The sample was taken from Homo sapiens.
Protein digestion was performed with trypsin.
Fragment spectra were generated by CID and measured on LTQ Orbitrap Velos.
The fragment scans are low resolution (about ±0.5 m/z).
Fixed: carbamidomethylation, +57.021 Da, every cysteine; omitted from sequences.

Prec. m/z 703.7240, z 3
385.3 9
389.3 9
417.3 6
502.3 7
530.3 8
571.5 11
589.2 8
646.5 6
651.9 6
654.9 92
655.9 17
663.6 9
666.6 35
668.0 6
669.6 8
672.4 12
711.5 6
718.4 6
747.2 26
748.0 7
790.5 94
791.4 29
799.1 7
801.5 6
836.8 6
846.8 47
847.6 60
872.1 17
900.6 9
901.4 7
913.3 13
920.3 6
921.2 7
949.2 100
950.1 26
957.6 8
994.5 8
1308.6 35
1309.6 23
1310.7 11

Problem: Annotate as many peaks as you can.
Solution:
385.3: y3
1308.6: y11
654.9: y11^2
711.5: y12^2
747.2: y13^2
790.5: y14^2
846.8: y15^2
949.2: y17^2
417.3: b4
530.3: b5
801.5: b8
502.3: a5
913.3: y7 or b17^2
1309.6: y11+i

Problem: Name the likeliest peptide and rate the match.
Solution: {"LVGFISAIPANIHIYDTEK(+8)": "almost certain"}

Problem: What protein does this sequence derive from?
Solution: Glycylpeptide N-tetradecanoyltransferase 1 (NMT1, P30419), residues 222 to 240.

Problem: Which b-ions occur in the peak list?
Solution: b4, b5 and b8.

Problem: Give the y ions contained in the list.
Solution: y3, y11, y12, y13, y14, y15 and y17.